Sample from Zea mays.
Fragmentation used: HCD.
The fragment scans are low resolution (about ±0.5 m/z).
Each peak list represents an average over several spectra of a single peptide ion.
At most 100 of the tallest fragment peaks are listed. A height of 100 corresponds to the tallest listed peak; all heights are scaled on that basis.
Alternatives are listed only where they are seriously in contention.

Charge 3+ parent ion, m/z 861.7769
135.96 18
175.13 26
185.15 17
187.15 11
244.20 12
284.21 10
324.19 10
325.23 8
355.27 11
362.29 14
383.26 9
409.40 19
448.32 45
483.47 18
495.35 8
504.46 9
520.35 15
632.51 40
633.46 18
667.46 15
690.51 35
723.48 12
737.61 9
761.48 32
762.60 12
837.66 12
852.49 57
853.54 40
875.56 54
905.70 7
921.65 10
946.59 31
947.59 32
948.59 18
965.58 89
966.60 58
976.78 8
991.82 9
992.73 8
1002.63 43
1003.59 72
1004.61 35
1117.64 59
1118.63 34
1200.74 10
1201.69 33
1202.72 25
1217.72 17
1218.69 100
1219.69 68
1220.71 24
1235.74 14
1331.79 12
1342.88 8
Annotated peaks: 175.13 y1, 362.29 b3-H2O, 448.32 y4, 483.47 b9++, 632.51 y6, 633.46 y6 iso1, 667.46 b5, 761.48 y7, 762.60 y7 iso1, 852.49 b8, 853.54 b8 iso1, 875.56 y8, 921.65 y19-H2O++, 946.59 y9, 947.59 b9-H2O, 948.59 b9-H2O iso1, 965.58 b9, 966.60 b9 iso1, 976.78 b19++, 1003.59 y10, 1004.61 y10 iso1, 1117.64 y11, 1118.63 y11 iso1, 1218.69 y12, 1219.69 y12 iso1, 1331.79 y13
Likeliest peptide: ELHWTGAGILSSITNGANELASSVR
Probability correct: 0.99
Mods: none
Chemical formula: C111H179N33O38
Monoisotopic mass: 2582.3089 Da
Backbone bonds with an ion: 13 of 24
Order taken from the database: E1-T5, G6-G8, L10-S12, L20-A21, S22-V24